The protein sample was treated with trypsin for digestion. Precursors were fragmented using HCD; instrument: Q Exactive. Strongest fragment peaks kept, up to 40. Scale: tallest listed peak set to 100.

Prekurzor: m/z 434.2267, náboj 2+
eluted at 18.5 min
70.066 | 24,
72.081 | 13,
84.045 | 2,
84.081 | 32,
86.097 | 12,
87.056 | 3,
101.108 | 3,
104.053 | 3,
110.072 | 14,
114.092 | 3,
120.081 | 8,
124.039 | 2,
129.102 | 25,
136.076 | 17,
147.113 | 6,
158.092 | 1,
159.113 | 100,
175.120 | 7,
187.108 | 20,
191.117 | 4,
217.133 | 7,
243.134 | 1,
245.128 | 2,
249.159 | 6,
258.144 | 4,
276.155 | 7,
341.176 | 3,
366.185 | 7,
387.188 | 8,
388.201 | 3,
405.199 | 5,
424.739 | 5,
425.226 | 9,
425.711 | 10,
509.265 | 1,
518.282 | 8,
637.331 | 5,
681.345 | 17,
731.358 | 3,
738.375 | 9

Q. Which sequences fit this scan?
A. SVYLEEK
Confidence: almost certain, 99%
Could also be: n/a

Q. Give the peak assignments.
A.
- 147.113: y1
- 276.155: y2
- 405.199: y3
- 518.282: y4
- 681.345: y5
- 341.176: y5 2+
- 187.108: b2
- 129.102: y1-H2O
- 258.144: y2-H2O
- 387.188: y3-H2O
- 159.113: a2
- 425.226: precursor-H2O 2+
- 425.711: precursor-NH3 2+
- 243.134: internal-LE
- 72.081: Imm-V
- 84.045: Imm-E-H2O
- 84.081: Imm-K-NH3
- 86.097: Imm-L/I
- 101.108: Imm-K
- 136.076: Imm-Y

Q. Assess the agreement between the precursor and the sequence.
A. Taking 434.2266 as the calculated m/z, the error equals +0.3 ppm.

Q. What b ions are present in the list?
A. b2.